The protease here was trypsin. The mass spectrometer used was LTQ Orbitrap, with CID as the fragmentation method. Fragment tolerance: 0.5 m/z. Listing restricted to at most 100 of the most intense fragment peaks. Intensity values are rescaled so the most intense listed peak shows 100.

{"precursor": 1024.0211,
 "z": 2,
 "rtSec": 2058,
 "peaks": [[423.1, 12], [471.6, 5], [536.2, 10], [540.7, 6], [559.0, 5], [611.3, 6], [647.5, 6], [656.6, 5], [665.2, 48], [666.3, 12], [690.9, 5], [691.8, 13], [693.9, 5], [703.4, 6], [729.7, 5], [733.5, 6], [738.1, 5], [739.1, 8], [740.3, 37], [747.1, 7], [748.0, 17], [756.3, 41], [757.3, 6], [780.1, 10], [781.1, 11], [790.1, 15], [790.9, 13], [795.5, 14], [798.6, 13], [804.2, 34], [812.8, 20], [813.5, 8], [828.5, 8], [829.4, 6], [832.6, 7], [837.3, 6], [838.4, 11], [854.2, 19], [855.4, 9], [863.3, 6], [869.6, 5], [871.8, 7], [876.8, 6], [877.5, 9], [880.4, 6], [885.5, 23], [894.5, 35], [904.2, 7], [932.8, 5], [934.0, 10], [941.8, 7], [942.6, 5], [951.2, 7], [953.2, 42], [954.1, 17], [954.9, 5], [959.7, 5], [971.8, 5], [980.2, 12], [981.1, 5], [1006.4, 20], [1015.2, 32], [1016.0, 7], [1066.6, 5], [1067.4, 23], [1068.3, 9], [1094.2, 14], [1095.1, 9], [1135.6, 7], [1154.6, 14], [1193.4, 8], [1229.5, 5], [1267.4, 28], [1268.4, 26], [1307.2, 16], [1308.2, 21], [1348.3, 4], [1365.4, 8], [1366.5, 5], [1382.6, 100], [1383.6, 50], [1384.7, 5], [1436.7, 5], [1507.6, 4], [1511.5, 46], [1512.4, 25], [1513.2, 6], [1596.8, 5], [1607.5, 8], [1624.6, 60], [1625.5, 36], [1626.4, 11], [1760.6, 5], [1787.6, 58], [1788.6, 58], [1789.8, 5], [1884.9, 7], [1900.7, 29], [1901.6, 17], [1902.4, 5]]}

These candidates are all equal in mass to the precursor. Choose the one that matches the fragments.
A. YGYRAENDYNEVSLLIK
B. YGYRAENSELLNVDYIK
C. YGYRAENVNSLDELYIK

C, sequence YGYRAENVNSLDELYIK. Count of matched b and y ions: 16 for A, 20 for B and 30 for C.

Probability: 99%
What each peak is:
y3: 423.1
y4: 536.2
y5: 665.2
y6: 780.1
y8: 980.2
y9: 1094.2
y10: 1193.4
y12: 1436.7
y13: 1507.6
b5: 611.3
b6: 740.3
b7: 854.2
b8: 953.2
b9: 1067.4
b11: 1267.4
b12: 1382.6
b12^2: 691.8
b13: 1511.5
b13^2: 756.3
b14: 1624.6
b14^2: 812.8
b15: 1787.6
b15^2: 894.5
b16: 1900.7
b7-NH3: 837.3
b12-NH3: 1365.4
b14-NH3: 1607.5
precursor-H2O^2: 1015.2
y5 iso1: 666.3
b8 iso1: 954.1
y8 iso1: 981.1
b9 iso1: 1068.3
y9 iso1: 1095.1
b11 iso1: 1268.4
b12-NH3 iso1: 1366.5
b12 iso1: 1383.6
b13 iso1: 1512.4
b14 iso1: 1625.5
b15 iso1: 1788.6
b16 iso1: 1901.6